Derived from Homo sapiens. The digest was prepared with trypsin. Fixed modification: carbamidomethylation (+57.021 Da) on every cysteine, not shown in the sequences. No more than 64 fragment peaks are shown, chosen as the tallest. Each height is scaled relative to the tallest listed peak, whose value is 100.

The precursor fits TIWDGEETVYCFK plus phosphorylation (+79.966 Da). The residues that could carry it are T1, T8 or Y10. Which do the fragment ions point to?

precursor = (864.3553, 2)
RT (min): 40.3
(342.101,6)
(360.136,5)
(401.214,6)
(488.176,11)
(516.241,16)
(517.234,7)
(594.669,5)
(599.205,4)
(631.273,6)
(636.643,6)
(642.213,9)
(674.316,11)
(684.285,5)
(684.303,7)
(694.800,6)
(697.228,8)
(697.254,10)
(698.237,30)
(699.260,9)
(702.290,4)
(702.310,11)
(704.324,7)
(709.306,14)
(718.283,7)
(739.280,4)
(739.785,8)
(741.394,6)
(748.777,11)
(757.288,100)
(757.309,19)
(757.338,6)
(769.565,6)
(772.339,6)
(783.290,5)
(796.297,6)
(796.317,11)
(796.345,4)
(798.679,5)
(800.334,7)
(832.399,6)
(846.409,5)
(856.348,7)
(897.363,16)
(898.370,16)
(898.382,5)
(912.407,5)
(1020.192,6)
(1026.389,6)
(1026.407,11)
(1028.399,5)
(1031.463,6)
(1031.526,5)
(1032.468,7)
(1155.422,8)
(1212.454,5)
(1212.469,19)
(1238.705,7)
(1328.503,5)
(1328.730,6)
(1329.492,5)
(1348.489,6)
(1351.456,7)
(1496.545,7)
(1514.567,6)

The location is Y10: TIWDGEETVY[Phospho]CFK. The observation of y4 at 697.254, y5 at 796.317 and b9 at 1031.463 is consistent with Y10 and inconsistent with T8. The signal assigned to y11(2+) at 757.288, y6 at 897.363 and y9 at 1212.469 is compatible with Y10 and not with T1.

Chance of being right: 99%
Peak identities: 401.214 [b3] | 488.176 [internal-WDGE] | 516.241 [b4] | 674.316 [a6] | 684.303 [b6-H2O] | 697.254 [y4] | 702.310 [b6] | 748.777 [y11-NH3(2+)] | 757.288 [y11(2+)] | 796.317 [y5] | 897.363 [y6] | 898.370 [y6+i] | 1026.407 [y7] | 1031.463 [b9] | 1032.468 [b9+i] | 1155.422 [y8] | 1212.469 [y9] | 1496.545 [y11-NH3]